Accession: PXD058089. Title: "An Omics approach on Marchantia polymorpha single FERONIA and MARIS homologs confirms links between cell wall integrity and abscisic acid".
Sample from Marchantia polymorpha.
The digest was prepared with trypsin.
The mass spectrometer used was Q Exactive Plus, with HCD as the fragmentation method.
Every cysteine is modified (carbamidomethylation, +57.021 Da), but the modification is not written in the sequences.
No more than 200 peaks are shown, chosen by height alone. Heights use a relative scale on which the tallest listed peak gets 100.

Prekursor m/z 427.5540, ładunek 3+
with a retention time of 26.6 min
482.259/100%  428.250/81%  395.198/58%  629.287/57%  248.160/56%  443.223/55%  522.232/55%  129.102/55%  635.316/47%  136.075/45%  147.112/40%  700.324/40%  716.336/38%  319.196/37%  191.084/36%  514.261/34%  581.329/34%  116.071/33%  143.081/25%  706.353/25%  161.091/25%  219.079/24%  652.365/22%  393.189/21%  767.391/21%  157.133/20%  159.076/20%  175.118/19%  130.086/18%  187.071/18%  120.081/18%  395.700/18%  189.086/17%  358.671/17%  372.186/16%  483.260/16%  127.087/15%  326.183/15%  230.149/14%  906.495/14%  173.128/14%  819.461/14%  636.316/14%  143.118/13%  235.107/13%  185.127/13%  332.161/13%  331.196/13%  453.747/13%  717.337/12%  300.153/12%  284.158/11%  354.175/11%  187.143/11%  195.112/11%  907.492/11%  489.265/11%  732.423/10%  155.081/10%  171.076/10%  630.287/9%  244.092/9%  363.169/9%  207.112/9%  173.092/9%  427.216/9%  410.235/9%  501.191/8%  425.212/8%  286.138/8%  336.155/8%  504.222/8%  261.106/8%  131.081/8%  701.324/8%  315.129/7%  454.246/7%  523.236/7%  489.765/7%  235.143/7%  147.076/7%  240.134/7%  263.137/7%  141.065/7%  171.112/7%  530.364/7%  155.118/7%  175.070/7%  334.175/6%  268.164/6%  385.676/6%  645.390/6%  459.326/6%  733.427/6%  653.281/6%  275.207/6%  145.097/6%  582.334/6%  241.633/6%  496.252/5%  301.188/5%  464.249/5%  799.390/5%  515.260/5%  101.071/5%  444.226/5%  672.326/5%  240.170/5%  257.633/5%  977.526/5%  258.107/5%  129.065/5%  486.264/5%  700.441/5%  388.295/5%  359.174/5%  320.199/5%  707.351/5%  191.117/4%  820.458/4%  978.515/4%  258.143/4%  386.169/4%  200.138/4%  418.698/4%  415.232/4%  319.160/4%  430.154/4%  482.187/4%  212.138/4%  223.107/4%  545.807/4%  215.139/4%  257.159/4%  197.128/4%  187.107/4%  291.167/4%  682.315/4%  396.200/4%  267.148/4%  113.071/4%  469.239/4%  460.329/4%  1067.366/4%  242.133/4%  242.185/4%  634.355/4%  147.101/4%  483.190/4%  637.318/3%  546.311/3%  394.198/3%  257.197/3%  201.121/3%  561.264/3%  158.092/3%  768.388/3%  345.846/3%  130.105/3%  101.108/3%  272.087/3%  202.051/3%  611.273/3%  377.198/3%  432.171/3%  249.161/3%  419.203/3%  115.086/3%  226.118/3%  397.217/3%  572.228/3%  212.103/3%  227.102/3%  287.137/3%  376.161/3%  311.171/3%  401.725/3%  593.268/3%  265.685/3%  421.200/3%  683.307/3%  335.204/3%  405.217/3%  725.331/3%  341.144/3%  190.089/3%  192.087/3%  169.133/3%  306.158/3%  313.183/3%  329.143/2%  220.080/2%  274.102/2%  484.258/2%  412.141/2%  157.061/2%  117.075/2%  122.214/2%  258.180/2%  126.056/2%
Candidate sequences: {"KAGDAADAVYATK": "99%"}
Modified residues: none
Cleavages seen: 11 of 12
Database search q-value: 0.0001
Source protein: Uncharacterized protein (Mp_5g23710, A0AAF6BLK4)
Residues: 185-197
Precursor neutral mass: 1279.640 Da
Residues whose order the peaks leave open: K1-A2
Labelled peaks: int AG-CO = 101.07; a1 = 101.11; int AA-CO = 115.09; y2-NH3 2+ = 116.07; b3-H2O 2+ = 120.08; int AG = 129.07; y1-H2O = 129.10; y1-NH3 = 130.09; y1-H2O iso1 = 130.11; Imm-Y = 136.08; int AA = 143.08; int AV-CO = 143.12; int AT-CO = 145.10; y1 = 147.11; int AT-H2O = 155.08; int DA-CO = 159.08; int AV = 171.11; int AT = 173.09; int DA = 187.07; b2 = 200.14; int YA-CO = 207.11; y2-H2O = 230.15; int YA = 235.11; int VY-CO = 235.14; b3-NH3 = 240.13; y4 2+ = 241.63; y4 2+ iso1 = 242.13; int AGD = 244.09; y2 = 248.16; y2 iso1 = 249.16; b3 = 257.16; b6 2+ = 257.63; int DAA = 258.11; int VY = 263.14; int DAV = 286.14; y5 2+ = 291.17; y3-H2O = 301.19; int AGDA = 315.13; y3 = 319.20; y3 iso1 = 320.20; int AADA = 329.14; int AVY = 334.18; int YAT = 336.16; b4-H2O = 354.18; b4 = 372.19; a5 = 415.23; b5-H2O = 425.21; b5 = 443.22; b5 iso1 = 444.23; y4-H2O = 464.25; y4 = 482.26; y4 iso1 = 483.26; a6 = 486.26; b6-H2O = 496.25; b6 = 514.26; b6 iso1 = 515.26; y5 = 581.33; y5 iso1 = 582.33; b7-H2O = 611.27; b7 = 629.29; b7 iso1 = 630.29; y6-H2O = 634.36; y6 = 652.37; a8 = 672.33; b8-H2O = 682.32; b8 = 700.32; b8 iso1 = 701.32; y7 = 767.39; y7 iso1 = 768.39; b9 = 799.39